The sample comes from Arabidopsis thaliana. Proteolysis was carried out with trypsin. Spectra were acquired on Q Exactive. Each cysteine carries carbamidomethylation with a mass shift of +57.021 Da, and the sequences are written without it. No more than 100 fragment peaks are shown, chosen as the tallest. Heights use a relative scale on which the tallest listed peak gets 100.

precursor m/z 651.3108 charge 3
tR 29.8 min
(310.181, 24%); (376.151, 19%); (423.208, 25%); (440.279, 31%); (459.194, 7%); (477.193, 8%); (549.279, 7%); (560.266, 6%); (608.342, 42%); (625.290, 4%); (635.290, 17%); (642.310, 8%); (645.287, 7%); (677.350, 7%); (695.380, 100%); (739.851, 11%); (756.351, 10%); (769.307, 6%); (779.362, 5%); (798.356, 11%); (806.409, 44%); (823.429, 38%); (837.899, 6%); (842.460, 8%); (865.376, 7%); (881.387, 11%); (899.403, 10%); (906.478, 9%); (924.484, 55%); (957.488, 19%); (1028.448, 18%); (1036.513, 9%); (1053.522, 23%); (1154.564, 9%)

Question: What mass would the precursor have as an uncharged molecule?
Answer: Computed: 1950.911 Da. Method: (m/z − 1.00728) × 3.

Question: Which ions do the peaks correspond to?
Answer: 310.181 -> y2; 608.342 -> y5; 695.380 -> y6; 823.429 -> y7; 924.484 -> y8; 1053.522 -> y9; 1154.564 -> y10; 423.208 -> b3; 635.290 -> b5; 798.356 -> b6; 899.403 -> b7; 1028.448 -> b8; 806.409 -> y7-NH3; 906.478 -> y8-H2O; 1036.513 -> y9-NH3; 756.351 -> y13-H2O²⁺; 837.899 -> y14-H2O²⁺; 881.387 -> b7-H2O; 376.151 -> internal YPD

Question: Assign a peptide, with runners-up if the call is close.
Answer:
1) MKYPDYTETQSGLQYK [secure]

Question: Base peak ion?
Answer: m/z 695.380 is identified as y6, representing the last 6 residues (SGLQYK), charge 1+.

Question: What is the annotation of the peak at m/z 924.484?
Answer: m/z 924.484 is identified as y8, representing the last 8 residues (TQSGLQYK), charge 1+.